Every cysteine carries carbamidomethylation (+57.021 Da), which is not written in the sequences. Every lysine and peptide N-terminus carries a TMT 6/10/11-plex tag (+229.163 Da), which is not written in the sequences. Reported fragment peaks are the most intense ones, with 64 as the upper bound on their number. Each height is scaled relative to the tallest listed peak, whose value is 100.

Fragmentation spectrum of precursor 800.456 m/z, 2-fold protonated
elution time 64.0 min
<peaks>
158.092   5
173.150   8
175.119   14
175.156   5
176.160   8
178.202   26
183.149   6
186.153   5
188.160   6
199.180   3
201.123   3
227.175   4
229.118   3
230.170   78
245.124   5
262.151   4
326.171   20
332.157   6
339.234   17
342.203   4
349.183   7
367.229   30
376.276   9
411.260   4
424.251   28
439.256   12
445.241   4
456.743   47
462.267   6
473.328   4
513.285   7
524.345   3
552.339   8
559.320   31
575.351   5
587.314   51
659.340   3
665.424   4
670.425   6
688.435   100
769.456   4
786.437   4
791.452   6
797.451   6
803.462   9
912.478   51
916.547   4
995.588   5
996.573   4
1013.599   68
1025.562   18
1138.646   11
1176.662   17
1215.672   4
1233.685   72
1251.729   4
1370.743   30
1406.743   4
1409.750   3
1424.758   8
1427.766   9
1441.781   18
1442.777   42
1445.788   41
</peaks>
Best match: HGYPIDLLLSSR (prob. 99%)
Mods: only the fixed ones; Elemental formula: C70[13C]4H119N18[15N]O20; Calculated monoisotopic mass: 1598.8983 Da; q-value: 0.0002; From protein: Flavin-containing monooxygenase 5 (Fmo5, P97872); Protein positions: 228-239; Protein's organism: Mus musculus
Ions assigned:
688.435 → y6
230.170 → cleaved tag
1233.685 → y11
1013.599 → y9
912.478 → b6
587.314 → b3
456.743 → b6^2
559.320 → a3
367.229 → b1
424.251 → b2
326.171 → internal PID
1025.562 → b7
1176.662 → y10
339.234 → a1
175.119 → y1
439.256 → internal PIDL
1138.646 → b8
803.462 → y7
552.339 → internal PIDLL
349.183 → y3
513.285 → b7^2
791.452 → parent-H2O^2
332.157 → y3-NH3
462.267 → y4
670.425 → y6-H2O
797.451 → b5
245.124 → y2-NH3
575.351 → y5
158.092 → y1-NH3
995.588 → y9-H2O
916.547 → y8
1215.672 → y11-H2O
262.151 → y2
665.424 → internal PIDLLL
769.456 → a5
342.203 → internal IDL
445.241 → y4-NH3
996.573 → y9-NH3
1251.729 → b9
227.175 → internal LL
786.437 → y7-NH3
201.123 → internal LS
199.180 → internal LL-CO
229.118 → internal ID

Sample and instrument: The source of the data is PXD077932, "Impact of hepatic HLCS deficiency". Sample species: Mus musculus. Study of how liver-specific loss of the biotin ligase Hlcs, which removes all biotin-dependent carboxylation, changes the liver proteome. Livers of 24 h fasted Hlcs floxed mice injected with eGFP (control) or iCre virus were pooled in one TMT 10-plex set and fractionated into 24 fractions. The sample: run type: fraction series; material: liver; genotype: Hlcs floxed; time: 24 h fasted; tmt mix: eGFP-injected control and iCre-injected Hlcs liver knockout; fraction: 10. Proteins were cut into peptides with trypsin. MS instrument: Orbitrap Fusion Lumos | fragmentation: HCD.